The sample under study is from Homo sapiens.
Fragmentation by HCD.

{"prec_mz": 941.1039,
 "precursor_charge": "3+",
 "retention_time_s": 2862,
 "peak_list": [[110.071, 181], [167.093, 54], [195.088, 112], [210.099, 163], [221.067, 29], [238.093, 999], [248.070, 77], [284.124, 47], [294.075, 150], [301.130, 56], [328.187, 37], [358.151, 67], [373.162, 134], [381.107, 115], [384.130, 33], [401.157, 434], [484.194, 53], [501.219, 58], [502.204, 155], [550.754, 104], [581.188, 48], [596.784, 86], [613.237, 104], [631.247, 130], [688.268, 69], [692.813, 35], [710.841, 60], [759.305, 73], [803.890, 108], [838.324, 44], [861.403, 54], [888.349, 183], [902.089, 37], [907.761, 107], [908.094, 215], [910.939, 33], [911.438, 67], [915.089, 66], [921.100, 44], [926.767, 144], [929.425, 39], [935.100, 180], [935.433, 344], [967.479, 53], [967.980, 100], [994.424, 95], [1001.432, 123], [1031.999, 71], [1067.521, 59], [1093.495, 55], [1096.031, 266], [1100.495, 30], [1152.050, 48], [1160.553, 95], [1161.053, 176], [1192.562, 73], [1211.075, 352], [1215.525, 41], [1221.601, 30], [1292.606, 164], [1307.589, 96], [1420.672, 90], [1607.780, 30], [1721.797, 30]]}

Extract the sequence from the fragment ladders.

Precursor: m/z 941.1039; charge: 3+; neutral mass: 2820.290 Da.

y series from the C-terminal end, starting value H2O + H+ (19.018):
y2 294.075: +275.057 = a gap consistent with C(+57.02) + D
y3 381.107: +87.032 = S
y5 581.188: +200.081 = a gap consistent with A + E
y7 838.324: +257.136 = a gap consistent with A + W, or E + K, or R + T
y8 994.424: +156.100 = R
y9 1093.495: +99.071 = V
y10 1192.562: +99.067 = V
y11 1307.589: +115.027 = D
y12 1420.672: +113.083 = L/I
y? 1721.797: +301.125 = a gap consistent with D + W
Subtracting the last y ion from MH+: 1099.50 = an unassigned stretch

Reading the b ions from the N-terminus, with a proton (1.007) as the start:
b? 238.093: +237.086 = an unassigned stretch
b? 401.157: +163.064 = Y
b? 502.204: +101.047 = T
b? 631.247: +129.043 = E
b? 688.268: +57.021 = G
b? 759.305: +71.037 = A
b? 888.349: +129.044 = E
b? 1001.432: +113.083 = L/I
b? 1100.495: +99.063 = V
b? 1215.525: +115.030 = D

From b 1215.525, y 1420.672 and the neutral mass: 186.11 = a gap consistent with S + V

That gives <gap 237.086>YTEGAELVD<gap 186.11>LDVVR<gap 257.136><gap 200.081>S<gap 275.057>; these steps do not settle the rest. I and L are not distinguished.

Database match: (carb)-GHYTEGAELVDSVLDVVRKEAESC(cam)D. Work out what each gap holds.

237.086: (carb)-GH, 237.086 by calculation
186.11: SV, 186.100 by calculation
257.136: KE, 257.138 by calculation
200.081: AE, 200.080 by calculation
275.057: C(cam)D, 275.058 by calculation
Its calculated mass is 2820.287 Da, and the precursor gives 2820.290.

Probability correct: 0.99
Fragment assignments: b2 = 238.093, b3 = 401.157, y22++ = 1211.075, precursor-NH3+++ = 935.433, y20++ = 1096.031, y24+++ isotope = 908.094, b8 = 888.349, immonium H = 110.071, precursor-H2O+++ = 935.100, y21++ isotope = 1161.053, y23++ = 1292.606, a2 = 210.099, b4 = 502.204, y2 = 294.075, a3 = 373.162, b5 = 631.247, b9 = 1001.432, y3 = 381.107, y14++ = 803.890, y24+++ = 907.761, b5-H2O = 613.237, b10++ = 550.754, y17++ isotope = 967.980, y11 = 1307.589, y21++ = 1160.553, y8 = 994.424, y12 = 1420.672, y10++ = 596.784, internal SC(cam) = 248.070, y10 = 1192.562, b7 = 759.305, y18++ = 1031.999, b6 = 688.268, y16++ isotope = 911.438, y12++ = 710.841, y19++ = 1067.521, b9++ = 501.219, internal HY = 301.130, y9 = 1093.495, y15++ = 861.403, b4-H2O = 484.194, y17++ = 967.479, y5 = 581.188, y7 = 838.324, b11 = 1215.525, internal LVD = 328.187, y16++ = 910.939, y15 = 1721.797, b10 = 1100.495